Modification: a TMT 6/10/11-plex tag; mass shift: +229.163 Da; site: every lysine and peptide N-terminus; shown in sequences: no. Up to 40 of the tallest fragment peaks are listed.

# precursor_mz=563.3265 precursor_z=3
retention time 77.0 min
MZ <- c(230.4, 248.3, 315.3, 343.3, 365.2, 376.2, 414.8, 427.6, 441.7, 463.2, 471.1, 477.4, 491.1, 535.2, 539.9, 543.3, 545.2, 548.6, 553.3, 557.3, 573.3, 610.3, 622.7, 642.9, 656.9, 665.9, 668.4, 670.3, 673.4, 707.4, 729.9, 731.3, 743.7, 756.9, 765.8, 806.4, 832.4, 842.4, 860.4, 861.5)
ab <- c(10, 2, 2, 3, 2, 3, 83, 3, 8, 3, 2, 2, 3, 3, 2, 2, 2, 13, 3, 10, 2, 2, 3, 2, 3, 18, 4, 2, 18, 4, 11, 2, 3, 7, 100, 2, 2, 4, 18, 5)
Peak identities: no ion series assigned
Candidate: not identified
Observed mass: 1686.958 Da

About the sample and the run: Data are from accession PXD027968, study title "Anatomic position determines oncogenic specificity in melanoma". Sample from Homo sapiens. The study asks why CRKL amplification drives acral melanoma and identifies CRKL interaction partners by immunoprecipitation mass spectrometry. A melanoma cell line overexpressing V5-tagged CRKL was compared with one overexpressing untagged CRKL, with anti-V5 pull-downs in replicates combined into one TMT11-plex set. Cell lysis, anti-V5 immunoprecipitation on Protein G beads, on-bead trypsin/LysC digestion, TMT11-plex labelling, high-pH reversed-phase fractionation into 4 fractions; EASY-nLC 1200 with Orbitrap Fusion Lumos, MS3 SPS. Proteolytic enzyme: trypsin. Fragmentation by CID; spectra measured on Orbitrap Fusion Lumos. Fragments were measured at unit resolution, so match them within 0.5 m/z.